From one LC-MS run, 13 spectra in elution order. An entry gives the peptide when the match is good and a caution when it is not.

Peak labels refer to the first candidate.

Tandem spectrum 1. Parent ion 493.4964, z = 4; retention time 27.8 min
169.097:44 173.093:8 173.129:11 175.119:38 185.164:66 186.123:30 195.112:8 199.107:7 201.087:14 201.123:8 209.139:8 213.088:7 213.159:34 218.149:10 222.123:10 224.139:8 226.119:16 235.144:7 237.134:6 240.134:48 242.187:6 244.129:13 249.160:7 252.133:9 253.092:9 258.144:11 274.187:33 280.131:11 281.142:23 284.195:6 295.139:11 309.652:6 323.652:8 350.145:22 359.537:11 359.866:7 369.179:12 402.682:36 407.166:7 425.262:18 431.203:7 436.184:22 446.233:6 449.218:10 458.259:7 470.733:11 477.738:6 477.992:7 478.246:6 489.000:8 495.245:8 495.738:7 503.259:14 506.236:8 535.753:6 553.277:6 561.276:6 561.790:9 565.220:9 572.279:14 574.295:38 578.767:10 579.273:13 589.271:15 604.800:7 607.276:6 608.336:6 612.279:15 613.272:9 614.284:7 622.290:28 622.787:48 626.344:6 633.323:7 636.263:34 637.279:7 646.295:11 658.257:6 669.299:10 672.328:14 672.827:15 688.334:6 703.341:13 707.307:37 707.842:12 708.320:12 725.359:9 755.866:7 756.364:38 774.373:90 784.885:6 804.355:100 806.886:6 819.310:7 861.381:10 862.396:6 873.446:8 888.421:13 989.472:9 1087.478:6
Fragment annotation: 804.36 [y7], 240.13 [b2-H2O], 169.10 [b3-H2O 2+], 707.31 [y6], 402.68 [y7 2+], 636.26 [y5], 436.18 [y3], 350.15 [int(PDH)], 612.28 [int(PDHVY)], 589.27 [b5-H2O], 369.18 [int(PAAE)], 258.14 [b2], 295.14 [b5-H2O 2+], 449.22 [int(PDHV)], 725.36 [int(PDHVYL)], 989.47 [y8], 565.22 [y4], 489.00 [parent-H2O 4+], 495.25 [y8 2+], 633.32 [y10 2+], 607.28 [b5], 688.33 [b6-H2O]
Rank 1: EKPDHVYLK[+57.0215]PAAEC[+57.0215]EK, probability 0.85; something unlisted, probability 0.15

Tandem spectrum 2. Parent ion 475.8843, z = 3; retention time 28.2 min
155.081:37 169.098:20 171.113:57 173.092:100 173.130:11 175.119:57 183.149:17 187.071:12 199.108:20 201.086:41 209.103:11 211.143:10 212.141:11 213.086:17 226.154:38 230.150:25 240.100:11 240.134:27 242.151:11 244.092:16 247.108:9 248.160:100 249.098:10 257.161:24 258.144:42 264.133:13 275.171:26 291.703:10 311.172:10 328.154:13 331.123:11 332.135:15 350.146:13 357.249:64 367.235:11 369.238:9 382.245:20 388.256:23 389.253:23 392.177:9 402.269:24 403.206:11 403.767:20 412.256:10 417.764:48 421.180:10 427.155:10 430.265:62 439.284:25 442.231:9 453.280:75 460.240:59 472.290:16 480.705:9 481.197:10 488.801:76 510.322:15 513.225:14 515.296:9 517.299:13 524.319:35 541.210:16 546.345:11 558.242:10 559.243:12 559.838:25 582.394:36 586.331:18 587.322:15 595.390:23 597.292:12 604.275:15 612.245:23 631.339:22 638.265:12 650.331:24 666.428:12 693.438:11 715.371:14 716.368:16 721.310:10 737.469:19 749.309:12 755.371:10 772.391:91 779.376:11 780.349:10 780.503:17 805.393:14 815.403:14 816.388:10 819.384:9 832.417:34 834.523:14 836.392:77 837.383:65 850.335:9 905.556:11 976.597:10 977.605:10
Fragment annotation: 173.09 [a2], 248.16 [y2], 460.24 [y4], 201.09 [b2], 230.15 [y2-H2O], 650.33 [y6-H2O], 604.28 [y10-H2O 2+], 805.39 [y7], 597.29 [y5], 403.21 [y7 2+], 442.23 [y4-H2O]
Rank 1: AEQYEHAHPDTK, probability 0.60; something unlisted, probability 0.40

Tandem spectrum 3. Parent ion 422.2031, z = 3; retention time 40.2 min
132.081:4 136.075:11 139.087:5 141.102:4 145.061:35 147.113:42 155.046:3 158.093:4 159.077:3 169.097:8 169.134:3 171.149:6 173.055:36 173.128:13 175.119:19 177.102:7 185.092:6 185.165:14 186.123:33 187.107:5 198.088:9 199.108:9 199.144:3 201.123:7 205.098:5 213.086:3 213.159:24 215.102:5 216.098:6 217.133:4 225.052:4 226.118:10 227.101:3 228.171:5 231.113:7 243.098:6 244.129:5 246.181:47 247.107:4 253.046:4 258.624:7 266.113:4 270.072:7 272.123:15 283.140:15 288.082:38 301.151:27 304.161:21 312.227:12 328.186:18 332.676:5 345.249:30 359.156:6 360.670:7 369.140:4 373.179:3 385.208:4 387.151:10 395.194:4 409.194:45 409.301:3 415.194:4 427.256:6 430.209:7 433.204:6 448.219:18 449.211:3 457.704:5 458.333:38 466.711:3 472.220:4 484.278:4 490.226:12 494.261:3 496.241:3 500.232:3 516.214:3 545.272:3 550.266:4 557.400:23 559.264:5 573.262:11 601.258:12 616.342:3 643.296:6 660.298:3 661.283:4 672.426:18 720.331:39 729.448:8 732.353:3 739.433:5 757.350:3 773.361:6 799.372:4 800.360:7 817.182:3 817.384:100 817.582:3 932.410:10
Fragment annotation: 817.38 [y7], 409.19 [y7 2+], 720.33 [y6], 301.15 [int(GKD)], 304.16 [y2], 175.12 [y1], 448.22 [b4], 490.23 [y4], 573.26 [y5], 932.41 [y8], 360.67 [y6 2+], 430.21 [b4-H2O], 800.36 [y7-NH3], 177.10 [a2], 216.10 [b4-NH3 2+], 433.20 [y3], 559.26 [y10 2+], 205.10 [b2], 457.70 [y8-H2O 2+], 799.37 [y7-H2O], 550.27 [y10-H2O 2+], 415.19 [y3-H2O], 158.09 [y1-NH3], 373.18 [y10 3+], 466.71 [y8 2+], 545.27 [b5]
Rank 1: FGKDPFT[-18.0106]GEER, probability 0.90

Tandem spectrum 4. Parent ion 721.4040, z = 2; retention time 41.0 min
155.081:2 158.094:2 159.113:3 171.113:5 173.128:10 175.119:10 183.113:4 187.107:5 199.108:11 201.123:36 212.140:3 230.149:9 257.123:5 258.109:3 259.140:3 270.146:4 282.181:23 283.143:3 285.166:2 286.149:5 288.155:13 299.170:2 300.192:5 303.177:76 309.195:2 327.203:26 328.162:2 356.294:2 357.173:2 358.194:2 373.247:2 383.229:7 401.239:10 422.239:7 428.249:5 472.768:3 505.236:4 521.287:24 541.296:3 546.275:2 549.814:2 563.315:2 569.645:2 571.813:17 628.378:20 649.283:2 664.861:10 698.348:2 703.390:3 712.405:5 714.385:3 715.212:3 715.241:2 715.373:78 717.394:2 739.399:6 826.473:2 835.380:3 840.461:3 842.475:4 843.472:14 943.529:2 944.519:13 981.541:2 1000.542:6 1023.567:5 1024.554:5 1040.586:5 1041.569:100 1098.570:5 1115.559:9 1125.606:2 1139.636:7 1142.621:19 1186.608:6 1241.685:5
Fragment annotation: 1041.57 [y9], 715.37 [y6], 303.18 [y2], 201.12 [b2], 327.20 [int(PTK)], 521.29 [y9 2+], 282.18 [b3-H2O], 1142.62 [y10], 571.81 [y10 2+], 843.47 [y7], 944.52 [y8], 288.16 [int(SVT)], 199.11 [int(TP)], 175.12 [y1], 401.24 [b4], 173.13 [a2], 664.86 [y12 2+], 230.15 [int(TK)], 422.24 [y7 2+], 383.23 [b4-H2O], 1139.64 [b11], 1023.57 [y9-H2O], 187.11 [int(SV)], 300.19 [b3], 712.41 [parent-H2O 2+], 428.25 [int(TPTK)], 171.11 [int(TP-CO)], 286.15 [y2-NH3], 1241.69 [y11], 1024.55 [y9-NH3], 183.11 [b2-H2O], 505.24 [y4], 270.15 [int(SVT-H2O)], 212.14 [int(TK-H2O)], 472.77 [y8 2+], 159.11 [int(SV-CO)], 309.20 [int(PTK-H2O)], 285.17 [y2-H2O], 698.35 [y6-NH3], 373.25 [a4], 158.09 [y1-NH3], 358.19 [y6 2+]
Rank 1: ISVTPTKPLSN[+0.9840]QR, probability 0.99

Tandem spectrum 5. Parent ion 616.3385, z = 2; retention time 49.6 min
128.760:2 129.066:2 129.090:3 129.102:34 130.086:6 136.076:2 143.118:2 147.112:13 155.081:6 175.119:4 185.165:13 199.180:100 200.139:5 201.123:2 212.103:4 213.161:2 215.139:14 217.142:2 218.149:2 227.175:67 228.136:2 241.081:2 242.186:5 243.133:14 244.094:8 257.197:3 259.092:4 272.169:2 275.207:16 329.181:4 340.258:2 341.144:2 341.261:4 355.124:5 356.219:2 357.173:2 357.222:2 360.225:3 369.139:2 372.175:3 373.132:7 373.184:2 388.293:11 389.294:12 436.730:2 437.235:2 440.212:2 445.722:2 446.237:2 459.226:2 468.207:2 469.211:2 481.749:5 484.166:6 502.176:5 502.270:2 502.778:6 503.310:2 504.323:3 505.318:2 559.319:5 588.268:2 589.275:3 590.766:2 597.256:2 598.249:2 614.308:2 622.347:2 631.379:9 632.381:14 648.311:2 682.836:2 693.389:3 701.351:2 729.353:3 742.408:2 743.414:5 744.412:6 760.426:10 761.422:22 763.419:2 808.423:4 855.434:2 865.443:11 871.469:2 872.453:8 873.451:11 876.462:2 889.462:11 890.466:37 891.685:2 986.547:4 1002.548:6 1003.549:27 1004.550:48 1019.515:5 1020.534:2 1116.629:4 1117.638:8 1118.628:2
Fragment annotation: 129.10 [y1-H2O], 147.11 [y1], 185.17 [a2], 865.44 [y9], 872.45 [b9], 130.09 [y1-NH3], 242.19 [a3], 1019.52 [y11], 481.75 [y10 2+], 200.14 [y2-H2O], 808.42 [y8], 360.23 [y4], 693.39 [y7], 201.12 [y2-NH3], 136.08 [Imm-Y], 218.15 [y2], 213.16 [b2], 855.43 [b9-NH3]
Rank 1: IVGPGN[+0.9840]AYVAAAK, probability 0.90

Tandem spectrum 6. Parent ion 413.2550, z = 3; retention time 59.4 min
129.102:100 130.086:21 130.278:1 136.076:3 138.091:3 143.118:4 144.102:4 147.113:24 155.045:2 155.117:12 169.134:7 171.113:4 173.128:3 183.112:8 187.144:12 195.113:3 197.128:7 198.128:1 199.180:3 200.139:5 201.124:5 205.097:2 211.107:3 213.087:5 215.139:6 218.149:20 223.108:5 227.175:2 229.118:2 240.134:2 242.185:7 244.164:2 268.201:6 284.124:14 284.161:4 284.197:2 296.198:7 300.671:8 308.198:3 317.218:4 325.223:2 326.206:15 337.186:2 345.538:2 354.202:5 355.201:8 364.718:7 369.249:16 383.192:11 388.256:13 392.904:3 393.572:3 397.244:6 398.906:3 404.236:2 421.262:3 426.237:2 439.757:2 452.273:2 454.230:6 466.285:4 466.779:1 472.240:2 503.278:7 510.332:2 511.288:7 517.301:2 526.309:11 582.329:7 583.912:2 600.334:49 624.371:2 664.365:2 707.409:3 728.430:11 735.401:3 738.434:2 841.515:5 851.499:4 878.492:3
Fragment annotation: 129.10 [y1-H2O], 600.33 [y6], 147.11 [y1], 130.09 [y1-NH3], 218.15 [y2], 369.25 [a4], 284.12 [int(PDA)], 388.26 [y4], 187.14 [a2], 728.43 [y7], 383.19 [int(PDAV)], 300.67 [y6 2+], 197.13 [b2-H2O], 364.72 [y7 2+], 503.28 [y5], 582.33 [y6-H2O], 296.20 [int(LS[-18.0106]I)], 215.14 [b2], 454.23 [int(PDAVA)], 397.24 [b4], 201.12 [y2-NH3], 841.52 [y8], 200.14 [y2-H2O], 317.22 [y3], 284.16 [b3], 421.26 [y8 2+], 510.33 [b5], 452.27 [b9-H2O 2+]
Rank 1: TLS[-18.0106]IIKPDAVAK, probability 0.60; T[-18.0106]LSIIKPDAVAK, probability 0.30; something unlisted, probability 0.10

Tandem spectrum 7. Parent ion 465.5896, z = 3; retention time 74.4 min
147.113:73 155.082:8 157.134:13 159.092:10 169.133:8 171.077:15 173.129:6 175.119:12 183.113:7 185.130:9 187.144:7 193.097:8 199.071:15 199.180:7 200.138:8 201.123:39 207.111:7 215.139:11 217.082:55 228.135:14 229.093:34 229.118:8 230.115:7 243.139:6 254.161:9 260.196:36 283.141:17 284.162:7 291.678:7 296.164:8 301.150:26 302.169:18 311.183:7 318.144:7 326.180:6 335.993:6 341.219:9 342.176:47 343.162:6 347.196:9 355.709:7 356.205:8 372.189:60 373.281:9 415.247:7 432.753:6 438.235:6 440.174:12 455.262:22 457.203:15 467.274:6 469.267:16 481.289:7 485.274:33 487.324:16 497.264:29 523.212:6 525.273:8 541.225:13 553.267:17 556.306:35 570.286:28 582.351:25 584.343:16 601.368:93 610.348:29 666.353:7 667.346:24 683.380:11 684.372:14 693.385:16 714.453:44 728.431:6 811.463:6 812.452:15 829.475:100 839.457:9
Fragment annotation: 147.11 [y1], 372.19 [y4], 556.31 [y6], 485.27 [y5], 497.26 [b4], 610.35 [b5], 301.15 [y3], 582.35 [a5], 667.35 [y7-NH3], 283.14 [y3-H2O], 469.27 [a4], 693.39 [b6-H2O], 684.37 [y7], 159.09 [Imm-W], 254.16 [b2], 839.46 [b7], 347.20 [b6-H2O 2+], 356.21 [b6 2+], 311.18 [b3], 811.46 [a7], 243.14 [y5 2+]
Rank 1: RPGWLTQALAN[-17.0265]GK, probability 0.70; something unlisted, probability 0.30

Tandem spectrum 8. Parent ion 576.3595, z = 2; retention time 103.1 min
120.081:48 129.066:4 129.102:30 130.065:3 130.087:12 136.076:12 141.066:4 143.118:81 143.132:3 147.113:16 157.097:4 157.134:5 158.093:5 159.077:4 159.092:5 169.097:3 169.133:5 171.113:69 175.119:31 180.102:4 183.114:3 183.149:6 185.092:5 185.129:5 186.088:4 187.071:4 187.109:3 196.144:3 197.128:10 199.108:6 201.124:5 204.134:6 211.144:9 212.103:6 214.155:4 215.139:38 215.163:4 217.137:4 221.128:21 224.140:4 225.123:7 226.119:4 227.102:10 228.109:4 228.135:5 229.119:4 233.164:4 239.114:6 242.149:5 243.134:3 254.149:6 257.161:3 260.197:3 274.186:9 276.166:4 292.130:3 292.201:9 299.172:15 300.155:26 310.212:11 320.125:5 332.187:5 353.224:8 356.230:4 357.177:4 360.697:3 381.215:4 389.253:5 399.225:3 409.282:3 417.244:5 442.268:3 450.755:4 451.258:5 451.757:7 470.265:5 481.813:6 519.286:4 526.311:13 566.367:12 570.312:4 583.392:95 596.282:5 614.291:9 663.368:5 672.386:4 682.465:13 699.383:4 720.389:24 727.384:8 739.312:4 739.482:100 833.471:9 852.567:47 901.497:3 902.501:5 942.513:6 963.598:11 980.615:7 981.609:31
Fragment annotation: 739.48 [y7], 583.39 [y5], 143.12 [a2], 171.11 [b2], 852.57 [y8], 215.14 [int(Q[+0.9840]L-CO)], 175.12 [y1], 981.61 [y9], 129.10 [int(GV-CO)], 300.16 [b3], 682.47 [y6], 566.37 [y5-NH3], 310.21 [int(VPL)], 197.13 [int(VP)], 274.19 [y2], 292.20 [y5 2+], 211.14 [int(PL)], 183.15 [int(PL-CO)], 254.15 [int(GVP)], 201.12 [int(VQ[+0.9840]-CO)], 169.13 [int(VP-CO)], 470.27 [b5], 158.09 [y1-NH3], 229.12 [int(VQ[+0.9840])], 157.10 [int(GV)], 356.23 [y3-NH3], 257.16 [y2-NH3], 399.23 [int(VQ[+0.9840]LG)], 442.27 [a5], 243.13 [int(Q[+0.9840]L)], 409.28 [int(VPLV)]
Rank 1: AVQ[+0.9840]LGVPLVVR, probability 0.99

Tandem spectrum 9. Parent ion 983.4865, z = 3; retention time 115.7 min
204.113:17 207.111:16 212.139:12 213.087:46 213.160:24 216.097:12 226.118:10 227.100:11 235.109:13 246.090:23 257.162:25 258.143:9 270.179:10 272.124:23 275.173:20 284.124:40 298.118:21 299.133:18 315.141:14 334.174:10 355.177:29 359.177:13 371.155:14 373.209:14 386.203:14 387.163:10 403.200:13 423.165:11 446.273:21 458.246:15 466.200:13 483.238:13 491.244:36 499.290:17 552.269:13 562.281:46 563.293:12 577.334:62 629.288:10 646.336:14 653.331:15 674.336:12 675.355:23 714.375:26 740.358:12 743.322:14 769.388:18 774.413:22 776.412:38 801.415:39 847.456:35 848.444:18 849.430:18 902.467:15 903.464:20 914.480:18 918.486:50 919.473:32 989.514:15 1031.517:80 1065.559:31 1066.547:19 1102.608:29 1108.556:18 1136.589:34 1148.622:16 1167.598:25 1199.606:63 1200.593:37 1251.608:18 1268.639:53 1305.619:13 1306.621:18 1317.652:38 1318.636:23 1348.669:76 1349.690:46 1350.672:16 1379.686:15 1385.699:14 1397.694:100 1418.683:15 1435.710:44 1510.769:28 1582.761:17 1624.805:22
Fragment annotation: 1031.52 [b9], 1348.67 [y13], 1199.61 [b11], 918.49 [y9], 562.28 [y5], 1435.71 [y14], 284.12 [int(PDA)], 776.41 [y7], 491.24 [y4], 847.46 [y8], 1136.59 [y11], 1065.56 [y10], 355.18 [int(PAW)], 257.16 [b2], 675.36 [y6], 774.41 [b6], 275.17 [y2], 1251.61 [y12], 849.43 [b15 2+], 1582.76 [b14-H2O], 499.29 [b4], 1418.68 [y14-NH3], 902.47 [b8], 1385.70 [b12], 373.21 [int(TIAS)], 371.16 [int(SPDA)], 386.20 [y3-H2O], 483.24 [int(PAWQ)], 258.14 [y2-NH3]
Rank 1: AK[+57.0215]LEFQGAEPAWQSPDAFAATIASEQK, probability 0.70; something unlisted, probability 0.30

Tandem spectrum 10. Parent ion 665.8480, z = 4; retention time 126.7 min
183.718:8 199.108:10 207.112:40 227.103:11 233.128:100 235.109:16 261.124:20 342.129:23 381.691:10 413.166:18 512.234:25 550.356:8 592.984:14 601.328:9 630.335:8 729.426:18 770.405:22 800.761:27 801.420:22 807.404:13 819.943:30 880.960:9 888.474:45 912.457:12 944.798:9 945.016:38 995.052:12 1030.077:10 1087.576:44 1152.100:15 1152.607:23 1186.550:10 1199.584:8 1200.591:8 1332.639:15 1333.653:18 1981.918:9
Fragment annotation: 233.13 [a2], 888.47 [y16 2+], 1087.58 [y20 2+], 945.02 [y17 2+], 819.94 [y15 2+], 800.76 [y22 3+], 512.23 [int(PEDAV)], 342.13 [int(PED)], 1152.61 [y21 2+ isotope], 770.41 [y14 2+], 261.12 [b2], 413.17 [int(PEDA)], 729.43 [y7], 1152.10 [y21 2+], 227.10 [int(PE)], 199.11 [int(PE-CO)], 1030.08 [y19 2+], 1200.59 [y11 isotope], 1199.58 [y11], 630.34 [y17 3+]
Rank 1: PYPEDAVIHVLARPEEDLGEALAR, probability 0.90

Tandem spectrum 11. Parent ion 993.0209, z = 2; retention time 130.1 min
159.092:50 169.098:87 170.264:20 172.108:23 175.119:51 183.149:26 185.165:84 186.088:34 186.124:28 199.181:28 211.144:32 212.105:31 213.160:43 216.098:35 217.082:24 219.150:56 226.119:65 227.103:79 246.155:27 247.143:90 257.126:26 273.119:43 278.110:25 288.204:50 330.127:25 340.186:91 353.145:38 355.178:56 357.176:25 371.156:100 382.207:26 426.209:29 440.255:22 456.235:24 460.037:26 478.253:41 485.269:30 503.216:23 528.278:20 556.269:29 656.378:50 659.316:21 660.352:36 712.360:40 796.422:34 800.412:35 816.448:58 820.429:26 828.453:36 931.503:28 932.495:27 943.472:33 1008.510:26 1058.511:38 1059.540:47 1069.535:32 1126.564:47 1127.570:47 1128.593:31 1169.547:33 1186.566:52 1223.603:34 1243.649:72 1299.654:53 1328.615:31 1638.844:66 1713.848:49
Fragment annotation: 340.19 [int(PEL)], 247.14 [b2], 1638.84 [y15], 219.15 [a2], 1299.65 [y12], 1186.57 [y11], 175.12 [y1], 656.38 [y6], 1058.51 [y10], 828.45 [y8], 1169.55 [y11-NH3], 943.47 [y9], 246.16 [y2], 357.18 [int(LQD)]
Rank 1: FVVPELLQDDATPEALAR isolated at M+1, probability 0.99

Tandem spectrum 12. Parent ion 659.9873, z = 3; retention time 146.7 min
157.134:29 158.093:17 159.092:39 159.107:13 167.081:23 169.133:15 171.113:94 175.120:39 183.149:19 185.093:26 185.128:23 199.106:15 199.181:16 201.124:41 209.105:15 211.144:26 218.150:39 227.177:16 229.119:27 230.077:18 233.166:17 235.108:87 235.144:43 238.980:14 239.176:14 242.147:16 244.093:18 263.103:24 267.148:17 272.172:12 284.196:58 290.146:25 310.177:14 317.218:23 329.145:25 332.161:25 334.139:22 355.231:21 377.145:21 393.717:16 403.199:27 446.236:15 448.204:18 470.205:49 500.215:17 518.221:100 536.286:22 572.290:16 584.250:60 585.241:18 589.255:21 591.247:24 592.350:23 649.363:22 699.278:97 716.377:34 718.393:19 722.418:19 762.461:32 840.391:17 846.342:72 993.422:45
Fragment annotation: 518.22 [int(PSFAD)], 699.28 [y5], 171.11 [b2], 846.34 [y6], 584.25 [y4], 284.20 [b3], 470.21 [y3], 993.42 [y7], 403.20 [int(APSF)], 332.16 [int(PSF)], 334.14 [int(FAD)], 377.15 [int(FN[+0.9840]N)], 355.23 [b4], 310.18 [y2]
Rank 1: AVIAPSFADIFFN[+0.9840]NC[+57.0215]YK, probability 0.80; AVIAPSFADIFFNN[+0.9840]C[+57.0215]YK, probability 0.20

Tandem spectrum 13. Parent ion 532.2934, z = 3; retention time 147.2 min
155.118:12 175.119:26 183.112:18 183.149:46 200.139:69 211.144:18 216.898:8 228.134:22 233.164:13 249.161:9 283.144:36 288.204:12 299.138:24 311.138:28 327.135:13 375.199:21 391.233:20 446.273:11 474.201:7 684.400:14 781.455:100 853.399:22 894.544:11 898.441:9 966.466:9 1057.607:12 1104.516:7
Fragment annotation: 781.46 [y7], 200.14 [a2], 183.15 [int(LP-CO)], 283.14 [int(FY-CO)], 311.14 [int(FY)], 175.12 [y1], 299.14 [int(YY-CO)], 228.13 [b2], 375.20 [b3], 391.23 [y7 2+], 211.14 [int(LP)], 684.40 [y6], 327.14 [int(YY)], 1057.61 [y9], 894.54 [y8], 474.20 [int(FYY)]
Rank 1: NLFYYLPLT[-18.0106]IAER, probability 0.80; something unlisted, probability 0.20

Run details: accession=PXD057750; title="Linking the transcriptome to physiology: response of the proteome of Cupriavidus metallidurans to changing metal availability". Species: Cupriavidus metallidurans CH34. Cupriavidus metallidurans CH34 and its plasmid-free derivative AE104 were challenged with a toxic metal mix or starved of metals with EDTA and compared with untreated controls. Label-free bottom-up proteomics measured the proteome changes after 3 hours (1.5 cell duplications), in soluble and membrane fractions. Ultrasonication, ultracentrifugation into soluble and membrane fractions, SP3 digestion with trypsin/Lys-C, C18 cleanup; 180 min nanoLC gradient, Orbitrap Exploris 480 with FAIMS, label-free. Conditions of this sample: medium: Tris-buffered mineral salt medium with sodium gluconate. The proteins underwent trypsin digestion. Instrument: Orbitrap Exploris 480; fragmentation: HCD.